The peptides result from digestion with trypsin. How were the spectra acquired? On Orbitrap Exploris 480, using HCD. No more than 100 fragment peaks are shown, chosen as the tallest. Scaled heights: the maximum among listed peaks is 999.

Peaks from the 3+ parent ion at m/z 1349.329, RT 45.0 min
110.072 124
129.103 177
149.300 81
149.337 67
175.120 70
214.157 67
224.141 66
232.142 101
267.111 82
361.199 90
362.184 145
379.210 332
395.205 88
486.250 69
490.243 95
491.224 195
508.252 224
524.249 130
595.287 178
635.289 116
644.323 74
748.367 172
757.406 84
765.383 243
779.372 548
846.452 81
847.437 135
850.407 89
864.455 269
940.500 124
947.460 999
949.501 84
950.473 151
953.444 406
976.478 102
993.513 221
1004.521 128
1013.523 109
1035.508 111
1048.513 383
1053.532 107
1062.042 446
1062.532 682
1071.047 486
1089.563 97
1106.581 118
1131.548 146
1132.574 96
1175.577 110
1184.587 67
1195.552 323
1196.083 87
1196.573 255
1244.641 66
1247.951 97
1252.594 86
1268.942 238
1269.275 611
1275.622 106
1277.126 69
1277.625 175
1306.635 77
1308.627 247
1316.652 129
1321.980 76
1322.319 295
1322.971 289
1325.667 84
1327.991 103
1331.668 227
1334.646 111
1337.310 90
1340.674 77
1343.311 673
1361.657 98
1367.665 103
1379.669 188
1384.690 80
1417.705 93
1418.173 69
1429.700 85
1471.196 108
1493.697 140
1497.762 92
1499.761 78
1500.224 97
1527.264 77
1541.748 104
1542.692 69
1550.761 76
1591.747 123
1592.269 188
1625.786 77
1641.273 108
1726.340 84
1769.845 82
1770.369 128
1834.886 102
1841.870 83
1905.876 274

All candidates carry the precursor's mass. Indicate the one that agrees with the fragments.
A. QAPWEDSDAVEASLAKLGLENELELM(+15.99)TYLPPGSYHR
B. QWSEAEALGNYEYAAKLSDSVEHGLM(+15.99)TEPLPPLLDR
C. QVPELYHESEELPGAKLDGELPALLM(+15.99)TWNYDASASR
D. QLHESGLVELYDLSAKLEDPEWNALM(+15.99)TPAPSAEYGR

QLHESGLVELYDLSAKLEDPEWNALM(+15.99)TPAPSAEYGR, listed as D.

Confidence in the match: firm
Peak labels:
110.072: immonium H
175.120: y(1)
214.157: a(2)
224.141: b(2)-18
232.142: y(2)
267.111: int HE
361.199: b(3)-18
362.184: b(3)-17
379.210: b(3)
395.205: y(3)
490.243: b(4)-18
491.224: b(4)-17
508.252: b(4)
524.249: y(4)
595.287: b(5)
635.289: b(6)-17
748.367: b(7)-17
765.383: b(7)
779.372: y(7)
846.452: b(8)-18
847.437: b(8)-17
850.407: y(8)
864.455: b(8)
940.500: b(17)-17^2
947.460: y(9)
953.444: y(17)^2
976.478: b(9)-17
993.513: b(9)
1004.521: b(18)-18^2
1013.523: b(18)^2
1048.513: y(10)
1062.042: b(19)-18^2
1062.532: b(19)-17^2
1071.047: b(19)^2
1089.563: b(10)-17
1106.581: b(10)
1131.548: y(11)-64
1175.577: b(21)-17^2
1195.552: y(11)
1196.083: y(21)^2
1268.942: y(34)^3
1269.275: y(34)^3 isotope
1277.126: b(22)^2
1277.625: b(22)^2 isotope
1306.635: y(35)^3
1308.627: y(12)
1327.991: precursor-64^3
1331.668: y(24)^2
1343.311: precursor-18^3
1361.657: y(13)-18
1367.665: b(12)-17
1379.669: y(13)
1384.690: b(12)
1417.705: b(25)-17^2
1493.697: y(14)
1497.762: b(13)
1541.748: b(27)-17^2
1591.747: y(28)^2
1625.786: b(29)-17^2
1641.273: y(29)^2
1726.340: b(31)^2
1769.845: y(32)^2
1905.876: y(17)